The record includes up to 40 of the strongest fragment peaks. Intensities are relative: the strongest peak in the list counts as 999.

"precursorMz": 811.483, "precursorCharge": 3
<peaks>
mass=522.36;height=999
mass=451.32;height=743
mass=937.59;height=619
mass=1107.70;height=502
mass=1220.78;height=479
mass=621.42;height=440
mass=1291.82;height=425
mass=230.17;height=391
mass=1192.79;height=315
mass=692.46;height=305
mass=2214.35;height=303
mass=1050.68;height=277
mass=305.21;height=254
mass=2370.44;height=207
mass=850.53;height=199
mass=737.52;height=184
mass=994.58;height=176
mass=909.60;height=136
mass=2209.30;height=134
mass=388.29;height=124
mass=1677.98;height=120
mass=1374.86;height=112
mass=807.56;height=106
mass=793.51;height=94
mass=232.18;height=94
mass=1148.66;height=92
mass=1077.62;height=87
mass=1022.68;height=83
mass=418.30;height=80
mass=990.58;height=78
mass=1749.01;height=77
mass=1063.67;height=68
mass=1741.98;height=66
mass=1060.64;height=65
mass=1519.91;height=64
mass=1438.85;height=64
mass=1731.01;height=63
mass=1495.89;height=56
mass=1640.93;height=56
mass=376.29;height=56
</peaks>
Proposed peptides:
1) (tmtpro)-K(tmtpro)AEIGIAM(ox)GSGTAVAK(tmtpro): near certain
PTMs: a TMTpro tag on the N-terminus, a TMTpro tag on K1, oxidation on M8 and a TMTpro tag on K16 | Elemental formula: C88[13C]21H189N21[15N]6O31S | Intensity explained: 75%
Fragment matches: 451.32: y1; 522.36: y2; 621.42: y3; 692.46: y4; 793.51: y5; 850.53: y6; 994.58: y8; 737.52: b1; 937.59: b3; 1050.68: b4; 1107.70: b5; 1220.78: b6; 1291.82: b7; 1438.85: b8; 1077.62: y9-64; 1148.66: y10-64; 1374.86: b8-64; 909.60: a3; 1022.68: a4; 1192.79: a6; 305.21: intact tag

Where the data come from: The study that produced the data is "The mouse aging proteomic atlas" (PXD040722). The sample material stems from Mus musculus. Experimental condition: strain: C57BL/6J; genotype: wild type; mixed in run: ages 6, 15, 24 and 30 months. Digest: trypsin. MS instrument: Orbitrap Fusion Lumos.